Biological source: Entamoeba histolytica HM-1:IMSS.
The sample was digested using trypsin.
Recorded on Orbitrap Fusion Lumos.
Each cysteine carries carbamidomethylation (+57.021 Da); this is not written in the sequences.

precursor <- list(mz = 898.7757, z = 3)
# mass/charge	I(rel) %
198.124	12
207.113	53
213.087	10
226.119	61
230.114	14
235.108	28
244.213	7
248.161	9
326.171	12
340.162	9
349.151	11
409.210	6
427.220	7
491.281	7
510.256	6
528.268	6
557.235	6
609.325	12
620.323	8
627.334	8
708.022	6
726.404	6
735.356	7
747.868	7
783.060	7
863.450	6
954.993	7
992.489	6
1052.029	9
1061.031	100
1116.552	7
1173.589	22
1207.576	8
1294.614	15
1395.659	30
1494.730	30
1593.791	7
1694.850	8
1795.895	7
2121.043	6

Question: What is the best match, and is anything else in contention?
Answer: SFNPQPDITTVVTSSQEKDEGSVTK (very high, 99%)

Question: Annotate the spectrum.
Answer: {"198.12": "PQ-CO internal", "207.11": "a2+", "213.09": "PD internal", "226.12": "PQ internal", "235.11": "b2+", "248.16": "y2+", "326.17": "PDI internal", "340.16": "NPQ internal", "349.15": "b3+", "427.22": "PDIT internal", "491.28": "y5+", "528.27": "PDITT internal", "557.24": "b5-NH3+", "620.32": "y6+", "627.33": "PDITTV internal", "735.36": "y7+", "747.87": "y14++", "863.45": "y8+", "954.99": "y18++", "992.49": "y9+", "1052.03": "y20-H2O++", "1061.03": "y20++", "1116.55": "y21-NH3++", "1173.59": "y22++", "1207.58": "y11+", "1294.61": "y12+", "1395.66": "y13+", "1494.73": "y14+", "1593.79": "y15+", "1694.85": "y16+", "1795.90": "y17+", "2121.04": "y20+"}

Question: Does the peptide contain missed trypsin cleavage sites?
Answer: 1: after K18.

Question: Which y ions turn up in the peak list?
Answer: y2, y5, y6, y7, y8, y9, y11, y12, y13, y14, y15, y16, y17, y18, y20 and y22.

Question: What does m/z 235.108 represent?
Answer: m/z 235.108 is identified as b2+, representing the first 2 residues (SF), charge 1+.